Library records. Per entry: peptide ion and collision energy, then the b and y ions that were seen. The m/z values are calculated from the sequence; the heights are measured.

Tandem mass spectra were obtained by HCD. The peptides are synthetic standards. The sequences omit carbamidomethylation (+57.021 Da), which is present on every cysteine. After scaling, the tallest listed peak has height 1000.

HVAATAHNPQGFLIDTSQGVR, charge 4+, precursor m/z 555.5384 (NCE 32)
```
175.119[140] <y_1>
237.135[300] <b_2>
273.653[20] <y_5^2>
274.187[20] <y_2>
308.172[30] <b_3>
324.177[10] <y_6^2>
331.209[210] <y_3>
344.680[50] <b_7^2>
362.181[50] <b_11^3>
379.209[20] <b_4>
401.701[210] <b_8^2>
450.228[30] <b_9^2>
459.267[200] <y_4>
480.257[10] <b_5>
514.257[200] <b_10^2>
542.768[1000] <b_11^2>
546.299[350] <y_5>
551.294[50] <b_6>
616.302[850] <b_12^2>
630.315[20] <b_18^3>
647.347[420] <y_6>
672.844[310] <b_13^2>
688.353[60] <b_7>
729.386[20] <b_14^2>
762.374[800] <y_7>
786.900[30] <b_15^2>
802.395[170] <b_8>
875.458[190] <y_8>
899.448[10] <b_9>
988.542[20] <y_9>
1084.528[20] <b_11>
1231.597[20] <b_12>
```

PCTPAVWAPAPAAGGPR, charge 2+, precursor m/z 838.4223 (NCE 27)
```
258.091[210] <b_2>
359.138[430] <b_3>
527.228[150] <b_5>
625.342[90] <y_7>
626.297[210] <b_6>
659.357[80] <y_14^2>
696.379[10] <y_8>
709.881[50] <y_15^2>
793.432[1000] <y_9>
812.376[120] <b_7>
864.469[540] <y_10>
883.413[140] <b_8>
1050.548[880] <y_11>
1149.616[170] <y_12>
1220.653[70] <y_13>
1317.706[650] <y_14>
1418.754[140] <y_15>
```

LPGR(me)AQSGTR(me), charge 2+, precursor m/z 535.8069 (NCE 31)
```
189.135[1000] <y_1>
211.144[90] <b_2>
402.228[70] <y_7^2>
430.738[190] <y_8^2>
434.236[180] <y_4>
438.282[120] <b_4>
479.265[240] <y_9^2>
562.294[190] <y_5>
633.331[890] <y_6>
637.378[70] <b_6>
781.432[70] <b_8>
882.479[670] <b_9>
```

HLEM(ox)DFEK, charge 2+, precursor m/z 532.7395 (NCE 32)
```
147.113[550] <y_1>
251.150[1000] <b_2>
264.118[40] <b_4^2>
276.155[180] <y_2>
321.631[70] <b_5^2>
380.193[120] <b_3>
423.224[360] <y_3>
464.210[20] <y_7^2>
527.228[70] <b_4>
538.251[80] <y_4>
642.255[480] <b_5>
685.286[80] <y_5>
789.324[160] <b_6>
814.329[390] <y_6>
918.366[150] <b_7>
927.413[330] <y_7>
```

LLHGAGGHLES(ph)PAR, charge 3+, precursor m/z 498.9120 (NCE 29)
```
175.119[211] <y_1>
227.175[105] <b_2>
343.209[763] <y_3>
364.234[448] <b_3>
372.201[316] <b_8^2>
376.671[105] <y_6^2>
421.256[26] <b_4>
428.743[79] <b_9^2>
445.200[79] <y_7^2>
473.711[26] <y_8^2>
492.293[26] <b_5>
502.221[79] <y_9^2>
510.207[132] <y_4>
537.740[105] <y_10^2>
566.251[1000] <y_11^2>
606.336[105] <b_7>
634.780[526] <y_12^2>
639.250[158] <y_5>
691.322[132] <y_13^2>
743.395[105] <b_8>
752.334[211] <y_6>
```